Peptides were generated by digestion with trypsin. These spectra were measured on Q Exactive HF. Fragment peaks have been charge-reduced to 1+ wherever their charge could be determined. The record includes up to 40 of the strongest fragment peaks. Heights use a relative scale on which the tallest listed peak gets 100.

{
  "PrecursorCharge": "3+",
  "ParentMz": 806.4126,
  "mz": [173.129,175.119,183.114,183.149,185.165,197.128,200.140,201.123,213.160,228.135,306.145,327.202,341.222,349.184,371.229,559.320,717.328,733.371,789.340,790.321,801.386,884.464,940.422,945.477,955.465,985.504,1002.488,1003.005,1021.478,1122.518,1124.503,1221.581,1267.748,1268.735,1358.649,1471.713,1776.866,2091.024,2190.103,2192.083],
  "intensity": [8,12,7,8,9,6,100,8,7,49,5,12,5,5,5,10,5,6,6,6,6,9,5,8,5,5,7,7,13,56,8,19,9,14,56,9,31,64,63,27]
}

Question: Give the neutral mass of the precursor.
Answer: Neutral mass: 2416.216 Da; formula: (m/z − 1.00728) × 3.

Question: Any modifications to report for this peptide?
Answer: Reportable modification: yes; carbamidomethylation on C17.

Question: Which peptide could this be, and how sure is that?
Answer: NIVSNISAFIHVTNSTC[Carbamidomethyl]PLSSR 99%

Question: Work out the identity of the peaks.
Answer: 173.129 is internal IS-CO; 175.119 is y1; 183.114 is internal IS-H2O; 185.165 is internal IV-CO; 200.140 is a2; 201.123 is internal IS; 213.160 is internal IV; 228.135 is b2; 306.145 is internal SAF; 327.202 is b3; 349.184 is y3; 559.320 is y5; 801.386 is y14-NH3++; 945.477 is y17++; 1002.488 is y18++; 1021.478 is y9; 1122.518 is y10; 1221.581 is y11; 1358.649 is y12; 1471.713 is y13; 1776.866 is y16; 2091.024 is y19; 2190.103 is y20

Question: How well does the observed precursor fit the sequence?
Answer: A theoretical m/z of 806.4129 puts the error at -0.4 ppm.

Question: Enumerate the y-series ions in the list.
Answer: y1, y3, y5, y9, y10, y11, y12, y13, y16, y17, y18, y19 and y20.

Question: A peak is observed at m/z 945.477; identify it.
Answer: That peak, m/z 945.477, is y17++: the last 17 residues (ISAFIHVTNSTCPLSSR), charge 2+.

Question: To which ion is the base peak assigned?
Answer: m/z 200.140 is a2: the first 2 residues (NI), charge 1+, minus CO.